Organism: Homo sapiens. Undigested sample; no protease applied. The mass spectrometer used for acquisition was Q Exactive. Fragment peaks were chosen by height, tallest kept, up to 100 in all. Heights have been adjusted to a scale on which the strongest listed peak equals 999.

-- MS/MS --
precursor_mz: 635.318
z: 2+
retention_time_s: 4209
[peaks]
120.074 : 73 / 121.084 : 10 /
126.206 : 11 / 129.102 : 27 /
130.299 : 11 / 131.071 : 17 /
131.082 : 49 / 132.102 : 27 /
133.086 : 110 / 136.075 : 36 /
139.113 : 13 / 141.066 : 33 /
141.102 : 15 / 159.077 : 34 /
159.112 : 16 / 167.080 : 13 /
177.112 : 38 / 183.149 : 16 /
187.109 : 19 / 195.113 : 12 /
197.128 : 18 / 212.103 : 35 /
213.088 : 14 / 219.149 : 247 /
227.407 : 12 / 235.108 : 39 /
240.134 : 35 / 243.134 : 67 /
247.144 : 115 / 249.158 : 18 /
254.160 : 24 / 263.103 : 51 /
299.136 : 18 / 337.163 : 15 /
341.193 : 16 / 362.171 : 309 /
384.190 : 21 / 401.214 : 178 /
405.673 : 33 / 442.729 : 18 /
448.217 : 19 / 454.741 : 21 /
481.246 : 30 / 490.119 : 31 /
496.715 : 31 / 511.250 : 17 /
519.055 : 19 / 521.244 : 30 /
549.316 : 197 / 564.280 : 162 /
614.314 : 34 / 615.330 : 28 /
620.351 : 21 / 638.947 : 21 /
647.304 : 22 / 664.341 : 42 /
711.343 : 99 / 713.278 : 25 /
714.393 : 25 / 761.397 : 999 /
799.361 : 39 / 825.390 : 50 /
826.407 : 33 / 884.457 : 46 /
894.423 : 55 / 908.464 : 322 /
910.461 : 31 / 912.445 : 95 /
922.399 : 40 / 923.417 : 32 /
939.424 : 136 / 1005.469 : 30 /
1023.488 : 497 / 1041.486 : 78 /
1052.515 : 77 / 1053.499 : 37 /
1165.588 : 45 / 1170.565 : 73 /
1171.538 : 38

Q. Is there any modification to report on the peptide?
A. The answer is no.

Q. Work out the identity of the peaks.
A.
* 549.316 = y4
* 664.341 = y5
* 761.397 = y6
* 908.464 = y7
* 454.741 = y7^2+
* 1023.488 = y8
* 1170.565 = y9
* 247.144 = b2
* 362.171 = b3
* 647.304 = y5-17
* 1005.469 = y8-18
* 219.149 = a2
* 213.088 = internal PD
* 235.108 = internal FD-28
* 263.103 = internal FD

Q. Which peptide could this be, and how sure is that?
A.
- VFDFPDLNRF (0.99)

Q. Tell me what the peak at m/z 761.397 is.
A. That's y6 at m/z 761.397, in other words the last 6 residues (PDLNRF), charge 1+.

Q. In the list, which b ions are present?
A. b2 and b3.

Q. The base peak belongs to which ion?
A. m/z 761.397 corresponds to y6, i.e. the last 6 residues (PDLNRF), charge 1+.

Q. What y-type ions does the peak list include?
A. y4, y5, y6, y7, y8 and y9.